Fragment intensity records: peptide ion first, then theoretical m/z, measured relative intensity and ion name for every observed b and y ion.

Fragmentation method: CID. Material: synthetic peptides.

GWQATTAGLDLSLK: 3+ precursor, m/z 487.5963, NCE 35
(147.113 | 3) = y1
(230.660 | 2) = y4++
(244.108 | 15) = b2
(260.197 | 3) = y2
(288.174 | 4) = y5++
(344.716 | 5) = y6++
(347.229 | 8) = y3
(372.167 | 12) = b3
(373.226 | 26) = y7++
(408.745 | 9) = y8++
(443.204 | 12) = b4
(459.269 | 100) = y9++
(460.313 | 18) = y4
(509.793 | 3) = y10++
(544.251 | 3) = b5
(545.311 | 2) = y11++
(575.340 | 33) = y5
(609.340 | 20) = y12++
(645.299 | 2) = b6
(688.424 | 8) = y6
(702.380 | 3) = y13++
(716.336 | 2) = b7
(745.445 | 13) = y7
(773.358 | 1) = b8
(816.483 | 2) = y8
(886.442 | 2) = b9
(1001.469 | 1) = b10
(1114.553 | 1) = b11

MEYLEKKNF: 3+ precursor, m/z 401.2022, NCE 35
(166.086 | 6) = y1
(261.090 | 7) = b2
(268.663 | 3) = y4++
(280.129 | 1) = y2
(333.184 | 1) = y5++
(389.727 | 9) = y6++
(408.224 | 1) = y3
(424.154 | 1) = b3
(461.739 | 1) = b7++
(471.258 | 40) = y7++
(518.760 | 11) = b8++
(535.779 | 100) = y8++
(536.319 | 100) = y4
(537.238 | 13) = b4
(665.362 | 1) = y5
(666.280 | 1) = b5
(778.446 | 1) = y6
(794.375 | 1) = b6
(922.470 | 1) = b7

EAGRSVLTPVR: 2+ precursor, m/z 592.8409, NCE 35
(175.119 | 10) = y1
(201.087 | 1) = b2
(251.124 | 2) = b5++
(258.108 | 2) = b3
(274.187 | 1) = y2
(293.190 | 1) = y5++
(357.201 | 1) = b7++
(371.240 | 16) = y3
(386.240 | 4) = y7++
(414.210 | 10) = b4
(456.251 | 5) = b9++
(464.290 | 7) = y8++
(472.288 | 12) = y4
(492.801 | 6) = y9++
(501.242 | 7) = b5
(528.320 | 100) = y10++
(585.372 | 21) = y5
(600.310 | 1) = b6
(684.440 | 10) = y6
(713.394 | 9) = b7
(771.472 | 28) = y7
(814.442 | 19) = b8
(911.495 | 3) = b9
(927.573 | 2) = y8
(984.595 | 1) = y9
(1010.563 | 24) = b10
(1055.632 | 3) = y10

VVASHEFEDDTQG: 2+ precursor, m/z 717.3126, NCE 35
(204.098 | 1) = y2
(270.181 | 1) = b3
(305.146 | 9) = y3
(312.161 | 1) = b6++
(357.213 | 1) = b4
(420.173 | 4) = y4
(450.217 | 1) = b8++
(494.272 | 1) = b5
(535.199 | 7) = y5
(539.210 | 1) = y9++
(565.243 | 7) = b10++
(615.767 | 42) = b11++
(618.244 | 4) = y11++
(623.315 | 4) = b6
(664.242 | 6) = y6
(667.778 | 2) = y12++
(679.797 | 100) = b12++
(770.383 | 13) = b7
(811.310 | 3) = y7
(899.426 | 23) = b8
(940.353 | 1) = y8
(1014.453 | 15) = b9
(1077.412 | 1) = y9
(1129.480 | 19) = b10
(1164.444 | 2) = y10
(1230.527 | 23) = b11
(1235.481 | 4) = y11

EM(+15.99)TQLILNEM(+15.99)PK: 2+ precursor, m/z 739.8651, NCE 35
(244.166 | 9) = y2
(277.085 | 5) = b2
(374.189 | 1) = y6++
(378.133 | 1) = b3
(391.201 | 25) = y3
(430.731 | 1) = y7++
(487.273 | 1) = y8++
(506.192 | 3) = b4
(520.244 | 19) = y4
(551.302 | 2) = y9++
(619.276 | 11) = b5
(634.286 | 85) = y5
(675.344 | 3) = y11++
(732.360 | 8) = b6
(747.371 | 100) = y6
(845.444 | 13) = b7
(860.455 | 68) = y7
(959.487 | 5) = b8
(973.539 | 33) = y8
(1088.529 | 6) = b9
(1101.597 | 8) = y9
(1202.645 | 14) = y10
(1235.565 | 5) = b10
(1332.617 | 1) = b11
(1349.680 | 1) = y11

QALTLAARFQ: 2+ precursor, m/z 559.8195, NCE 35
(200.103 | 5) = b2
(294.145 | 24) = y2
(313.187 | 15) = b3
(353.206 | 1) = y6++
(403.730 | 5) = y7++
(413.251 | 2) = b8++
(414.235 | 9) = b4
(450.246 | 35) = y3
(460.272 | 4) = y8++
(486.785 | 4) = b9++
(495.790 | 1) = y9++
(521.283 | 65) = y4
(527.319 | 13) = b5
(592.320 | 100) = y5
(598.356 | 10) = b6
(669.393 | 6) = b7
(705.404 | 41) = y6
(806.452 | 38) = y7
(825.494 | 26) = b8
(919.536 | 19) = y8
(972.562 | 16) = b9
(990.573 | 1) = y9

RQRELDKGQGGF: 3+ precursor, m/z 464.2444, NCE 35
(143.087 | 1) = b2++
(166.086 | 20) = y1
(221.138 | 5) = b3++
(223.108 | 8) = y2
(280.129 | 3) = y3
(285.167 | 2) = b2
(285.659 | 7) = b4++
(297.156 | 1) = y6++
(342.201 | 6) = b5++
(354.669 | 1) = y7++
(399.714 | 100) = b6++
(408.188 | 29) = y4
(411.211 | 2) = y8++
(441.268 | 3) = b3
(463.762 | 1) = b7++
(465.209 | 1) = y5
(475.733 | 1) = y9++
(492.273 | 16) = b8++
(556.302 | 56) = b9++
(570.311 | 1) = b4
(584.813 | 25) = b10++
(593.304 | 12) = y6
(613.323 | 49) = b11++
(617.812 | 3) = y11++
(683.395 | 1) = b5
(708.331 | 2) = y7
(798.422 | 5) = b6
(821.415 | 2) = y8
(926.517 | 1) = b7
(950.458 | 1) = y9
(983.538 | 1) = b8
(1106.559 | 1) = y10
(1168.618 | 1) = b10

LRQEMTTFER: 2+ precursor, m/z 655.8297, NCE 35
(270.192 | 22) = b2
(304.162 | 5) = y2
(327.166 | 1) = y5++
(380.195 | 2) = b6++
(398.251 | 10) = b3
(430.718 | 5) = b7++
(451.230 | 12) = y3
(457.208 | 4) = y7++
(504.253 | 3) = b8++
(521.237 | 2) = y8++
(527.294 | 58) = b4
(552.278 | 19) = y4
(568.774 | 6) = b9++
(599.288 | 23) = y9++
(653.325 | 1) = y5
(658.334 | 2) = b5
(759.382 | 11) = b6
(784.366 | 86) = y6
(860.429 | 22) = b7
(913.408 | 30) = y7
(1007.498 | 21) = b8
(1041.467 | 86) = y8
(1136.541 | 100) = b9
(1197.568 | 1) = y9

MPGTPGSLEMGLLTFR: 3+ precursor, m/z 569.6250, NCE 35
(175.119 | 6) = y1
(212.121 | 5) = y3++
(229.101 | 3) = b2
(268.663 | 6) = y4++
(286.122 | 1) = b3
(322.187 | 36) = y2
(325.205 | 28) = y5++
(353.716 | 7) = y6++
(387.170 | 5) = b4
(419.236 | 16) = y7++
(423.235 | 100) = y3
(483.758 | 7) = y8++
(484.222 | 11) = b5
(536.319 | 96) = y4
(540.299 | 14) = y9++
(541.244 | 18) = b6
(583.816 | 3) = y10++
(612.326 | 3) = y11++
(628.276 | 6) = b7
(649.403 | 15) = y5
(660.853 | 5) = y12++
(706.425 | 38) = y6
(711.376 | 5) = y13++
(739.887 | 2) = y14++
(741.360 | 2) = b8
(788.414 | 5) = y15++
(837.465 | 8) = y7
(870.403 | 8) = b9
(966.508 | 1) = y8
(1001.443 | 3) = b10
(1058.464 | 3) = b11
(1171.549 | 1) = b12
(1223.645 | 1) = y11
(1284.633 | 1) = b13
(1320.698 | 1) = y12

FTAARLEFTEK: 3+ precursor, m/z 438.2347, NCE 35
(147.113 | 2) = y1
(189.105 | 1) = y3++
(249.123 | 61) = b2
(262.639 | 1) = y4++
(274.153 | 2) = b5++
(276.155 | 1) = y2
(320.160 | 1) = b3
(327.161 | 1) = y5++
(330.695 | 1) = b6++
(377.203 | 2) = y3
(383.703 | 1) = y6++
(391.198 | 1) = b4
(395.216 | 6) = b7++
(461.753 | 4) = y7++
(468.751 | 1) = b8++
(497.272 | 47) = y8++
(519.274 | 1) = b9++
(524.271 | 15) = y4
(547.299 | 2) = b5
(583.314 | 100) = y10++
(583.796 | 91) = b10++
(653.314 | 1) = y5
(660.383 | 1) = b6
(766.398 | 1) = y6
(789.425 | 1) = b7
(936.494 | 1) = b8
(1037.542 | 1) = b9